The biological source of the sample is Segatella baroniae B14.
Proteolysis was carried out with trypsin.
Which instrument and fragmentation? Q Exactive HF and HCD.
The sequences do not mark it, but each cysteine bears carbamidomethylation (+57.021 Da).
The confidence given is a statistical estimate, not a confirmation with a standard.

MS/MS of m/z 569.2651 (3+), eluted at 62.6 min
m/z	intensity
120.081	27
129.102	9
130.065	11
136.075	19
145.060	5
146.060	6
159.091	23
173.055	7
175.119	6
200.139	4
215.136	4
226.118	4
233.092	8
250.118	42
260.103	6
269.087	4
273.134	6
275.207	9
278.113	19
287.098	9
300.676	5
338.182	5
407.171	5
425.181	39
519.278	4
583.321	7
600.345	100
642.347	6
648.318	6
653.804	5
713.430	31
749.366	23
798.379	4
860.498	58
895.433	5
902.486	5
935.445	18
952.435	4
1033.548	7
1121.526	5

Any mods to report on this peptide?
Modifications to report: none.

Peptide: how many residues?
Length: 14 residues.

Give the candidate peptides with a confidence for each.
DGNLANWWTEEDKK, 99%

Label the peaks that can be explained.
| m/z | ion |
|---|---|
| 129.10 | y1-H2O |
| 145.06 | a2 |
| 159.09 | imm W |
| 173.06 | b2 |
| 269.09 | b3-H2O |
| 275.21 | y2 |
| 287.10 | b3 |
| 519.28 | y4 |
| 648.32 | y5 |
| 653.80 | y10++ |
| 749.37 | y6 |
| 935.45 | y7 |
| 1121.53 | y8 |
Probably co-isolated: NYFIPTNLR, charge 2, m/z 569.30; its peaks: y1 175.12, b2 278.11, b3 425.18, y5 600.35, y6 713.43, y7 860.50